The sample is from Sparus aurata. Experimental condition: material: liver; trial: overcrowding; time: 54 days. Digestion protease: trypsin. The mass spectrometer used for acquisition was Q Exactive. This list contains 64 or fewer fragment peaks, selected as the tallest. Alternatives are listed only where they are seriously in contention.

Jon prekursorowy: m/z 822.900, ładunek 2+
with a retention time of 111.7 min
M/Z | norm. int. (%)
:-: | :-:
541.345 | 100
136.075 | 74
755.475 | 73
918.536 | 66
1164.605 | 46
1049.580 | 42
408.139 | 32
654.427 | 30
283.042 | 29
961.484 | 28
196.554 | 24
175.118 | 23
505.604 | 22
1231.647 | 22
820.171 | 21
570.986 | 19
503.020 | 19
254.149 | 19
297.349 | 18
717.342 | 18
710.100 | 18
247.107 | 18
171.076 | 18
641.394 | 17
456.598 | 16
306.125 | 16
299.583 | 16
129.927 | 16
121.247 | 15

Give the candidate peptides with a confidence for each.
1. STYEDMYTLPVGIR (confident)

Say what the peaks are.
175.118 (y1) | 541.345 (y5) | 654.427 (y6) | 755.475 (y7) | 918.536 (y8) | 1049.580 (y9) | 1164.605 (y10) | 171.076 (b2-H2O) | 254.149 (int. PVG) | 408.139 (int. YED) | 136.075 (Imm-Y)